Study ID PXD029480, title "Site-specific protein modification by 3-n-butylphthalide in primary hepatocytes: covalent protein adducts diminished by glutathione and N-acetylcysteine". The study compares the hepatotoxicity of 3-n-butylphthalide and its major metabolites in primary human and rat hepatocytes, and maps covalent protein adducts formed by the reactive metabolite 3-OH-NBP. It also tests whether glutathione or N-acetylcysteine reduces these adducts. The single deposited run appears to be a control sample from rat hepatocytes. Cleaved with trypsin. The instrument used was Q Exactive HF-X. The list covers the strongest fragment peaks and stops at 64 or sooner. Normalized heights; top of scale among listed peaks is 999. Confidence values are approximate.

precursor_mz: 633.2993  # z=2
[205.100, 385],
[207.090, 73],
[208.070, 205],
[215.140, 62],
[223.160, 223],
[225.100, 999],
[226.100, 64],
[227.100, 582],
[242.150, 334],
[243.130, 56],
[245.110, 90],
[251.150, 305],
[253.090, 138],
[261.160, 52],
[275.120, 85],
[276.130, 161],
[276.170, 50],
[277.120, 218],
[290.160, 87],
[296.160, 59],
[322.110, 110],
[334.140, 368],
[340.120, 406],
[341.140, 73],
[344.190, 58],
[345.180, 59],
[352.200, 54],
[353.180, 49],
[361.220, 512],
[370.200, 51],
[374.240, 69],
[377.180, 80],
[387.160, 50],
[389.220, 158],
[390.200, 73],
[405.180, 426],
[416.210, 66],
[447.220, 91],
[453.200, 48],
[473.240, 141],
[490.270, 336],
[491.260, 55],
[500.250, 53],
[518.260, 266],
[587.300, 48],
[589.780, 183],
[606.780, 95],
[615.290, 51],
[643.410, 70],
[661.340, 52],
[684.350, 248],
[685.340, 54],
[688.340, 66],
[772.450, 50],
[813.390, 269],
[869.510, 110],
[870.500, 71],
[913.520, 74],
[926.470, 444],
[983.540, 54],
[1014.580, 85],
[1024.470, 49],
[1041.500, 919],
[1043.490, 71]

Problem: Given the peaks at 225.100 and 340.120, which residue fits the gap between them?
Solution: The residue matching the gap of 115.020 is aspartate (D), residue mass 115.027.

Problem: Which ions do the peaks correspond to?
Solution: 276.170: y2 +TR | 684.350: y5 +NFF | 813.390: y6 +E | 926.470: y7 +L | 1041.500: y8 +D | 589.780: y9²⁺ +H | 225.100: b2 +SH | 340.120: b3 +D | 1024.470: y8-NH3 | 207.090: b2-H2O | 322.110: b3-H2O

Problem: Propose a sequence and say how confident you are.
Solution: SHDLENFFTR, 99%

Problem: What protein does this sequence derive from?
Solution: UDP-glucuronosyltransferase 2B15 (Ugt2b15, P36511), residues 83 to 92 (shared; other genes: 1).

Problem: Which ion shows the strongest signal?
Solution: The peak at m/z 225.100 is b2: the first 2 residues (SH), charge 1+.